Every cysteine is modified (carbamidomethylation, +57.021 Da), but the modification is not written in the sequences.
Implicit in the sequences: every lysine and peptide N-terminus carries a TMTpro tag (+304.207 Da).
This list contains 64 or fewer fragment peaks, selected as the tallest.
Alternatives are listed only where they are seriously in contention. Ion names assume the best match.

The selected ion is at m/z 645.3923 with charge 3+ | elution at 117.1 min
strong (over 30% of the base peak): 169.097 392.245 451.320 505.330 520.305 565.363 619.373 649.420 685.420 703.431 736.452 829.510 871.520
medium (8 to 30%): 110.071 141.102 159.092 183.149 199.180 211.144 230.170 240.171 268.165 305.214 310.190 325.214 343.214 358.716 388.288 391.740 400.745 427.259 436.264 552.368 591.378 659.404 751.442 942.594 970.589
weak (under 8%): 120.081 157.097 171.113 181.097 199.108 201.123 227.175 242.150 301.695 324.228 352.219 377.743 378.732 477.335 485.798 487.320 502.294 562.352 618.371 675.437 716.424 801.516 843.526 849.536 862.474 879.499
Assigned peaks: 451.320 y1; 565.363 y2; 751.442 y3; 879.499 y4; 392.245 b1; 520.305 b2; 619.373 b3; 716.424 b4; 829.510 b5; 942.594 b6; 862.474 y4-NH3; 502.294 b2-H2O; 591.378 a3; 801.516 a5; 324.228 internal-PII; 159.092 imm W; 305.214 cleaved tag
Match: SQVPIILQWNK
Probability correct: 99%
Elemental formula: C78[13C]14H150N18[15N]4O22 | Mass error: -4.9 ppm | Bonds covered: 10 of 10 | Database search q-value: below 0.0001 | Neutral mass: 1933.155 Da | Residues whose order the peaks leave open: none
Probable co-eluting peptide: SLPTPAVLLSPTK (3+), giving 505.330 b2; 552.368 y2; 649.420 y3; 703.431 b4; 736.452 y4; 849.536 y5; 871.520 b6; 970.589 b7

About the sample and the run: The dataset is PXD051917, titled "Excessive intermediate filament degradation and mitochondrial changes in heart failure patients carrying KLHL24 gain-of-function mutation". In terms of species, the sample is from Homo sapiens. The protease used was trypsin. The fragmentation method was HCD, and the measurements were made on Orbitrap Exploris 480.